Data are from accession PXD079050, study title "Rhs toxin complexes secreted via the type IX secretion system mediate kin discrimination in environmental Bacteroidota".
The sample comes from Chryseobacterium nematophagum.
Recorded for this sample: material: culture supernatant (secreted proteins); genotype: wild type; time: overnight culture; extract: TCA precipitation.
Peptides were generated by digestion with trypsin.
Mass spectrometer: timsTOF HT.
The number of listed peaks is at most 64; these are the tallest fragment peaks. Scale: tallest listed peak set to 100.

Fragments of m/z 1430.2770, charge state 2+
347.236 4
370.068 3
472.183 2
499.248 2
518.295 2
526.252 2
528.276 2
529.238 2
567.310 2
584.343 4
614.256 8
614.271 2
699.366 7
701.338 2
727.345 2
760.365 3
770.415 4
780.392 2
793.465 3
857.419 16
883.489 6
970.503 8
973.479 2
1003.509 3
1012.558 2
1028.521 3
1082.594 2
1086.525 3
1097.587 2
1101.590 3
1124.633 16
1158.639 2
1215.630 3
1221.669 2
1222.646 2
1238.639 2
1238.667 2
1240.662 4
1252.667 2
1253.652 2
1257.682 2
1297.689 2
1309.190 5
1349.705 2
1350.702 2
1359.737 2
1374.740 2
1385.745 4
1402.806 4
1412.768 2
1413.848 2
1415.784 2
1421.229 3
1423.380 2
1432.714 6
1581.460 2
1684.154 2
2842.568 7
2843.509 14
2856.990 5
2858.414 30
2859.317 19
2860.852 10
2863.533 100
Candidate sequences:
1. IKNLN(+0.98)DALIQNPNLLVDIPC(+57.02)NELPK (55%)
2. IKN(+0.98)LNDALIQNPNLLVDIPC(+57.02)NELPK (25%)
Positional isomers that this scan does not fully resolve.
Observed mass: 2858.539 Da
What each peak is (best match):
857.419	y7
1124.633	b10
970.503	y8
699.366	b6
883.489	b8
770.415	b7
584.343	b5
760.365	y6
1221.669	b11-NH3
1252.667	y22++
567.310	b5-NH3
1238.667	b11
1297.689	y11